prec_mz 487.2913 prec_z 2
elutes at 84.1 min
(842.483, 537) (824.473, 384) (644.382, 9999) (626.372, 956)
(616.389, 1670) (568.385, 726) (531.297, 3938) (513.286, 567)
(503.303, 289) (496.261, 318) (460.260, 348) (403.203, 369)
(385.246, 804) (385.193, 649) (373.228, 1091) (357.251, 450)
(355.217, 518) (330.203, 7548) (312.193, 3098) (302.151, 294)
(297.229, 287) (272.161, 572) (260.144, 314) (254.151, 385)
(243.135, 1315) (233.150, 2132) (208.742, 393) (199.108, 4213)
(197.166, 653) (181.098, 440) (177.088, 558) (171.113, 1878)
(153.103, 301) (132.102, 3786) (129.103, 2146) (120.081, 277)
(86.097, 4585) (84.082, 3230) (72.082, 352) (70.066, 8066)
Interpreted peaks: 132.102 -> y1 +L | 233.150 -> y2 +T | 330.203 -> y3 +P | 260.144 -> b2 +KM | 373.228 -> b3 +I | 460.260 -> b4 +S | 531.297 -> b5 +A | 644.382 -> b6 +I | 842.483 -> b8 +PT | 312.193 -> y3-H2O | 355.217 -> b3-H2O | 513.286 -> b5-H2O | 626.372 -> b6-H2O | 824.473 -> b8-H2O | 503.303 -> a5 | 616.389 -> a6 | 171.113 -> int. PT-CO | 181.098 -> int. PT-H2O | 199.108 -> int. PT | 254.151 -> int. ISA-H2O | 272.161 -> int. ISA | 385.246 -> int. ISAI | 403.203 -> int. MISA | 70.066 -> P immonium | 84.082 -> K-NH3 immonium | 86.097 -> L/I immonium
Peptide candidates:
* KMISAIPTL (0.99)
Calculated monoisotopic mass: 972.5678 Da
Mass error: +0.3 ppm
Cleavages seen: 7 of 8
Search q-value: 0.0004
Protein: Mucin-16 (MUC16, Q8WXI7)
Location: 11190-11198
Protein's organism: Homo sapiens
Precursor neutral mass: 972.568 Da

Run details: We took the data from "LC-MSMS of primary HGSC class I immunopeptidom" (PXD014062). The sample comes from Homo sapiens. No digest: the peptides were measured without adding a protease. Mass spectrometer used: Q Exactive HF.